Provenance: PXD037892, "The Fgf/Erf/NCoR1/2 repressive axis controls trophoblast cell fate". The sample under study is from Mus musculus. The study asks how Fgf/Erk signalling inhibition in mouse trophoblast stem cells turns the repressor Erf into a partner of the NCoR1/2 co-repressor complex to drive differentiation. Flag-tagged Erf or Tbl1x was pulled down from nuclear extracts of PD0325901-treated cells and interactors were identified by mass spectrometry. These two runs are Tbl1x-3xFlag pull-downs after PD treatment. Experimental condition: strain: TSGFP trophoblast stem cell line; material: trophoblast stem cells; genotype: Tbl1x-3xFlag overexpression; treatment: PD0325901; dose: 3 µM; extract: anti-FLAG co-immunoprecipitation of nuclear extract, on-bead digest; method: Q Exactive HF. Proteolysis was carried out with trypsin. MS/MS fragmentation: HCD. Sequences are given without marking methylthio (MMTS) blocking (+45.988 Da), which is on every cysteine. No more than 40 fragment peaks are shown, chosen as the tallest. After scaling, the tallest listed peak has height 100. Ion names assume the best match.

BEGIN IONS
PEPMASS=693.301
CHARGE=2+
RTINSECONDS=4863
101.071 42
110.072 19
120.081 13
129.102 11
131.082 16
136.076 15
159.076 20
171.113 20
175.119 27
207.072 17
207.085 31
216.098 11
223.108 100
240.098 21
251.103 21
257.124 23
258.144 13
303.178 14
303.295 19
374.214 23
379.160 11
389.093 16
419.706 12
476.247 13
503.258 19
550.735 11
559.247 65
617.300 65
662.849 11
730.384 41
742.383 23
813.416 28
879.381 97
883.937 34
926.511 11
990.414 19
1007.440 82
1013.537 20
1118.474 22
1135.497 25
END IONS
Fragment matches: immonium Q at 101.07, immonium Y at 136.08, y1+ at 175.12, a2+ at 223.11, b2+ at 251.10, internal QQ at 257.12, y2+ at 303.18, y3+ at 374.21, b3+ at 379.16, y4+ at 503.26, y9-H2O++ at 559.25, y5+ at 617.30, y6+ at 730.38, y7+ at 879.38, y8-NH3+ at 990.41, y8+ at 1007.44, y9-NH3+ at 1118.47, y9+ at 1135.50
Ranked matches: {"SYQQCINEAQR": "99%"}
PTMs: only the fixed ones
Chemical formula: C55H88N18O20S2
Share of listed intensity explained: 65%
Bonds covered: 9 of 10
Source protein: Coatomer subunit epsilon (Cope, O89079)
Taxon: Mus musculus
Termini: one end was not made by the enzyme